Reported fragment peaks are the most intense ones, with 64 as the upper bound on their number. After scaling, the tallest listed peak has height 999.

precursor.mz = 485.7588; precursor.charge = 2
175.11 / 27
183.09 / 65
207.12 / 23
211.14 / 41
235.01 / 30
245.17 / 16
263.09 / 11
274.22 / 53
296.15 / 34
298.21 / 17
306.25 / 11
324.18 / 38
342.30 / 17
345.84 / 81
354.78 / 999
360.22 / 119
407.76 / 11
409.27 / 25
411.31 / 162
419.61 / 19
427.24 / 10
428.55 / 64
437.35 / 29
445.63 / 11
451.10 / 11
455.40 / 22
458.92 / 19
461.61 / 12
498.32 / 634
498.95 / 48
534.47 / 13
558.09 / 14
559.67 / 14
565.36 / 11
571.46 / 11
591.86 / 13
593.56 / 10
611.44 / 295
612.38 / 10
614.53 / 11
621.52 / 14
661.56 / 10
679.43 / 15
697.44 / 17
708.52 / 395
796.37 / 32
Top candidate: [+27.9949]-SFPISHVR
P(correct): 0.65
Not ruled out: S[+27.9949]FPISHVR, 0.25
Too few site-determining ions to place the modification firmly.
From protein: Gap junction alpha-1 protein (Gja1, P08050)
Protein positions: 69-76
Species: Rattus norvegicus
Precursor neutral mass: 969.503 Da
Matched peaks for the first candidate: 354.78 y6^2+, 498.32 y4, 708.52 y6, 611.44 y5, 411.31 y3, 360.22 b3, 345.84 y6-H2O^2+, 428.55 y7^2+, 274.22 y2, 796.37 b7, 235.01 a2, 175.11 y1, 455.40 b4-H2O, 612.38 y5 13C

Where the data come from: Organism of origin: Rattus norvegicus. The digest was prepared with trypsin. Tandem mass spectra were obtained on LTQ Orbitrap Elite. Fragment masses are of low resolution, good to about 0.5 m/z.